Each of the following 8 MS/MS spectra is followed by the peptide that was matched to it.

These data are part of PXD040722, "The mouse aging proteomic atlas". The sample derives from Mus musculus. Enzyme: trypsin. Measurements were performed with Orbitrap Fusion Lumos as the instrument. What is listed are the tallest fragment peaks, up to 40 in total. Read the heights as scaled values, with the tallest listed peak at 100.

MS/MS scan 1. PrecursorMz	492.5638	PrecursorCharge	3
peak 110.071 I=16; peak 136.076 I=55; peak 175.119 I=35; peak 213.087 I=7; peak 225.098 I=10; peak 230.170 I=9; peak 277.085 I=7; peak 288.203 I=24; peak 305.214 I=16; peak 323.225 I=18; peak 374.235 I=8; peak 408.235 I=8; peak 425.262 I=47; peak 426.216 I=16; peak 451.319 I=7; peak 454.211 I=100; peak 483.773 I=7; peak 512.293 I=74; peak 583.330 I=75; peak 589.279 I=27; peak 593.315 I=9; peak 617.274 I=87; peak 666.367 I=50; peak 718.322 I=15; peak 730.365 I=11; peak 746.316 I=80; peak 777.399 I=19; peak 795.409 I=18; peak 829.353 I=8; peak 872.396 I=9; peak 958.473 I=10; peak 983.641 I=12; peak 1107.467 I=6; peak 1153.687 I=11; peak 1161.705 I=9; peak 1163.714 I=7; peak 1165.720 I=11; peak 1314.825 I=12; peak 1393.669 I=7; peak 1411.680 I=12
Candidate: [+304.2071]-C[+45.9877]YEM[+15.9949]ASHLR (probable)
Interpreted peaks: 110.071 -> Imm-H, 136.076 -> Imm-Y, 175.119 -> y1, 225.098 -> internal-SH, 277.085 -> internal-EM[+15.9949], 288.203 -> y2, 305.214 -> whole tag, 408.235 -> y3-NH3, 425.262 -> y3, 426.216 -> a1, 454.211 -> b1, 512.293 -> y4, 583.330 -> y5, 589.279 -> a2, 617.274 -> b2, 666.367 -> y6-CH4SO, 718.322 -> a3, 730.365 -> y6, 746.316 -> b3, 795.409 -> y7-CH4SO, 829.353 -> b4-CH4SO, 958.473 -> y8-CH4SO

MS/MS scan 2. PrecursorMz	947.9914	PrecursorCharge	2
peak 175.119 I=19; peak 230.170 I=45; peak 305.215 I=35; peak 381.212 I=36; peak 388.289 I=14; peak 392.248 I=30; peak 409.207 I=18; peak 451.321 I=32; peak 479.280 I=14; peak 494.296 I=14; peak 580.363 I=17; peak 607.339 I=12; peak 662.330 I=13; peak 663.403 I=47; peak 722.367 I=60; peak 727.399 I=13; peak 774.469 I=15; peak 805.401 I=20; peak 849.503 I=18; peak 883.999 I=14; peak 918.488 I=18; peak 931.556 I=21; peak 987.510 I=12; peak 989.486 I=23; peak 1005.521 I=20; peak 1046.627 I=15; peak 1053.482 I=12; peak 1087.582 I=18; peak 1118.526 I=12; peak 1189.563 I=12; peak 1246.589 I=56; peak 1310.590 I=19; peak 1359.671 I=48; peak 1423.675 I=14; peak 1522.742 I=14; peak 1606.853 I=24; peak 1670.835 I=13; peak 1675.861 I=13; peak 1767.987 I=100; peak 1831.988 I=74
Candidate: (tmtpro)-SSQDM(ox)LSVM(ox)EK(tmtpro) (confident)
Interpreted peaks: 305.215 -> whole tag, 392.248 -> b1, 451.321 -> y1, 479.280 -> b2, 580.363 -> y2, 607.339 -> b3, 663.403 -> y3-CH4SO, 722.367 -> b4, 727.399 -> y3, 805.401 -> b5-CH4SO, 849.503 -> y5-CH4SO, 918.488 -> b6-CH4SO, 1005.521 -> b7-CH4SO

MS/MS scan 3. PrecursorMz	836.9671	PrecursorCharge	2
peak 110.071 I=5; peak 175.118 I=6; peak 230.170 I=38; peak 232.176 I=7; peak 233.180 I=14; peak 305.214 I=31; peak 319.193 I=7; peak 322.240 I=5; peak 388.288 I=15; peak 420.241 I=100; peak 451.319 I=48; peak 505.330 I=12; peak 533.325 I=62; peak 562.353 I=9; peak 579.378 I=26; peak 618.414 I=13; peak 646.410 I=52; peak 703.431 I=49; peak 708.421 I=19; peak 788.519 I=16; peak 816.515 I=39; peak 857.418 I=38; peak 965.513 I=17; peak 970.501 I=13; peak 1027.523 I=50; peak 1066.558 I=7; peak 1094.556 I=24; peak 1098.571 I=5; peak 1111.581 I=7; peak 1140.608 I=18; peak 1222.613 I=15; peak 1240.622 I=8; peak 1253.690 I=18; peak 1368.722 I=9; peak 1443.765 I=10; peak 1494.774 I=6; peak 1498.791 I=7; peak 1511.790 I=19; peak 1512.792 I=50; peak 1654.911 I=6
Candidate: [+304.2071]-DLLGLC[+45.9877]EQK[+304.2071] (probable)
Interpreted peaks: 305.214 -> whole tag, 420.241 -> b1, 451.319 -> y1, 505.330 -> a2, 533.325 -> b2, 562.353 -> y2-NH3, 579.378 -> y2, 618.414 -> a3, 646.410 -> b3, 703.431 -> b4, 708.421 -> y3, 788.519 -> a5, 816.515 -> b5, 857.418 -> y4, 965.513 -> b6, 970.501 -> y5, 1027.523 -> y6, 1066.558 -> a7, 1094.556 -> b7, 1140.608 -> y7, 1222.613 -> b8, 1253.690 -> y8

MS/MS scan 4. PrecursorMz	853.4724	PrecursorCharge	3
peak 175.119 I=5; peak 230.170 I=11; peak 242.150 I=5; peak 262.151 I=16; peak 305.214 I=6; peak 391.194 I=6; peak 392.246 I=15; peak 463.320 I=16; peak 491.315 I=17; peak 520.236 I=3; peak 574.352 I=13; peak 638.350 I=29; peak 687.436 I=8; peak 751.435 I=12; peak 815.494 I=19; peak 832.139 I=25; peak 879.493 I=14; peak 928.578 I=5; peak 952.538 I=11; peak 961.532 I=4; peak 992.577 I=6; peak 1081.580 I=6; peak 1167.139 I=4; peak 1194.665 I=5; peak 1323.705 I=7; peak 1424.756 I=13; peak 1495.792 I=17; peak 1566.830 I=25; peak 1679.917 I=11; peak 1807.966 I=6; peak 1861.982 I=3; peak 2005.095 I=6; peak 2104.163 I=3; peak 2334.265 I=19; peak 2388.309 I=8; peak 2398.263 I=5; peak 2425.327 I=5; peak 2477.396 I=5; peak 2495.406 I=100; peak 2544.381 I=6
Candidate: (tmtpro)-SVM(ox)LQIAATELEK(tmtpro)EESR (confident)
Interpreted peaks: 175.119 -> y1, 242.150 -> internal-LQ, 262.151 -> y2, 305.214 -> whole tag, 391.194 -> y3, 392.246 -> b1, 463.320 -> a2, 491.315 -> b2, 520.236 -> y4, 574.352 -> b3-CH4SO, 638.350 -> b3, 687.436 -> b4-CH4SO, 751.435 -> b4, 815.494 -> b5-CH4SO, 832.139 -> precursor-CH4SO+++, 879.493 -> b5, 928.578 -> b6-CH4SO, 952.538 -> y5, 992.577 -> b6, 1081.580 -> y6, 1194.665 -> y7, 1323.705 -> y8, 1424.756 -> y9, 1495.792 -> y10, 1566.830 -> y11, 1679.917 -> y12, 1807.966 -> y13

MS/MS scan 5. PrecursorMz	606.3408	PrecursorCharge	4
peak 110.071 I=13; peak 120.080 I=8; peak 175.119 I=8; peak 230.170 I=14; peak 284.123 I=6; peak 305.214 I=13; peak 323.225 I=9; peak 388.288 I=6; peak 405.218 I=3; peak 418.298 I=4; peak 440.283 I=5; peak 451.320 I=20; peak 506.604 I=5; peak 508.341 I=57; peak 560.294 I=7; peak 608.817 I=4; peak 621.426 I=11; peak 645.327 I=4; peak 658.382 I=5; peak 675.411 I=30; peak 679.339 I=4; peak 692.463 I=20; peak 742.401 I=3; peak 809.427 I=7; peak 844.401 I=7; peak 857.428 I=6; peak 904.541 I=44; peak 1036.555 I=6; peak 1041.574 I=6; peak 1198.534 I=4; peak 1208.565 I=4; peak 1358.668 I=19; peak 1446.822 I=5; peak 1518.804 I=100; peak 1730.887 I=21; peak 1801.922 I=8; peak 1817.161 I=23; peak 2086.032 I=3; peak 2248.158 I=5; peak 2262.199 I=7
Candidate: [+304.2071]-RVDFC[+45.9877]K[+304.2071]DPDAIGK[+304.2071] (probable)
Interpreted peaks: 120.080 -> Imm-F, 284.123 -> internal-PDA, 305.214 -> whole tag, 451.320 -> y1, 508.341 -> y2, 621.426 -> y3, 658.382 -> b3-NH3, 675.411 -> b3, 692.463 -> y4, 844.401 -> internal-DFC[+45.9877]K[+304.2071], 857.428 -> b9-NH3++, 904.541 -> y6, 1518.804 -> b7, 1730.887 -> b9, 1801.922 -> b10

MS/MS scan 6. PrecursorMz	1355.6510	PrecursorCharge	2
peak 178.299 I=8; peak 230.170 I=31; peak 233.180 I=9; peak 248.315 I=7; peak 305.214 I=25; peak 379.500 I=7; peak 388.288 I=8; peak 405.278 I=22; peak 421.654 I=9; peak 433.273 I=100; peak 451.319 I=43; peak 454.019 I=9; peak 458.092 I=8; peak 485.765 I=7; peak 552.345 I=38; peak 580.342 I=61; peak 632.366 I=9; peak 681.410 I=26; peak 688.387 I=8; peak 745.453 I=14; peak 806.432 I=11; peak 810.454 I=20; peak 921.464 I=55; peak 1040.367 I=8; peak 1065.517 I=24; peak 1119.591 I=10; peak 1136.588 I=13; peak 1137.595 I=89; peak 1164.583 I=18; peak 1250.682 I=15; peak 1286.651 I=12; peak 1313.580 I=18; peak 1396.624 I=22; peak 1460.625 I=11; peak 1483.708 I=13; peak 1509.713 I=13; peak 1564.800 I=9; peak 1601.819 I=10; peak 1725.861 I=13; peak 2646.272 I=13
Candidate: [+304.2071]-QFPEDGSVC[+45.9877]M[+15.9949]LPTEETEK[+304.2071] (probable)
Interpreted peaks: 305.214 -> whole tag, 405.278 -> a1, 433.273 -> b1, 451.319 -> y1, 552.345 -> a2, 580.342 -> b2, 681.410 -> y3, 806.432 -> b4, 810.454 -> y4, 921.464 -> b5, 1065.517 -> b7, 1119.591 -> y7-H2O, 1136.588 -> a8, 1137.595 -> y7, 1164.583 -> b8, 1250.682 -> y8, 1313.580 -> b9, 1396.624 -> b10-CH4SO, 1460.625 -> b10

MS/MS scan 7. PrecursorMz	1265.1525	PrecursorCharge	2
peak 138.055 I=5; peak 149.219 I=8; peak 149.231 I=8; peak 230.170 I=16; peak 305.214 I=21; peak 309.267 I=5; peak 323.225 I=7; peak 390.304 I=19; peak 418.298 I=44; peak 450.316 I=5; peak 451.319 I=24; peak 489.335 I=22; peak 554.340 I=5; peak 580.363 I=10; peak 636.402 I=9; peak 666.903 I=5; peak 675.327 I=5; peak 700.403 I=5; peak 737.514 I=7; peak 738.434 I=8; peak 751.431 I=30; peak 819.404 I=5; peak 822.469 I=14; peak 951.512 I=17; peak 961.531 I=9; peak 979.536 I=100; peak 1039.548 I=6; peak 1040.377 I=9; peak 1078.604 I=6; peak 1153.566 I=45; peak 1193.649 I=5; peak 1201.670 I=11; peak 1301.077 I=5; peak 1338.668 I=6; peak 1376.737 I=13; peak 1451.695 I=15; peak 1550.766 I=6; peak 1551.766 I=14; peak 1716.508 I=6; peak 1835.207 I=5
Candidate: (tmtpro)-IAFDAESDPSNVPGSGTEK(tmtpro) (confident)
Interpreted peaks: 305.214 -> whole tag, 390.304 -> a1, 418.298 -> b1, 451.319 -> y1, 489.335 -> b2, 580.363 -> y2, 636.402 -> b3, 738.434 -> y4, 751.431 -> b4, 822.469 -> b5, 951.512 -> b6, 961.531 -> y7-H2O, 979.536 -> y7, 1078.604 -> y8, 1153.566 -> b8, 1376.737 -> y11, 1451.695 -> b11, 1550.766 -> b12

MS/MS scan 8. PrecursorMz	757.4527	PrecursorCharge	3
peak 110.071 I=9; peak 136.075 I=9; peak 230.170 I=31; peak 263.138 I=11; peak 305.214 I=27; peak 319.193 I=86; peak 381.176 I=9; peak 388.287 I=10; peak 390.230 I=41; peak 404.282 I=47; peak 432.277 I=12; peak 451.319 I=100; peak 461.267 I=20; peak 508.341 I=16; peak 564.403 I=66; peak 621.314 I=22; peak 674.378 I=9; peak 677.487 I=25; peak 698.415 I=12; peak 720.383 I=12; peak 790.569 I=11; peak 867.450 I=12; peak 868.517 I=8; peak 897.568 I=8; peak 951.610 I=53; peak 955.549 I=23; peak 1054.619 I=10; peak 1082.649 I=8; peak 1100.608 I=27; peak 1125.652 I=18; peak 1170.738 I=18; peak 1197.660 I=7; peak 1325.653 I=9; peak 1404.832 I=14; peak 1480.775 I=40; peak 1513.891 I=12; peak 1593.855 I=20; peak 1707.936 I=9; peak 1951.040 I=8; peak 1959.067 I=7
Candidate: [+304.2071]-VK[+304.2071]DC[+45.9877]PPADLIIK[+304.2071] (probable)
Interpreted peaks: 305.214 -> whole tag, 381.176 -> internal-PPAD, 404.282 -> b1, 451.319 -> y1, 564.403 -> y2, 674.378 -> b7-H2O++, 677.487 -> y3, 790.569 -> y4, 951.610 -> b3, 1100.608 -> b4, 1170.738 -> y8, 1197.660 -> b5, 1480.775 -> b8, 1593.855 -> b9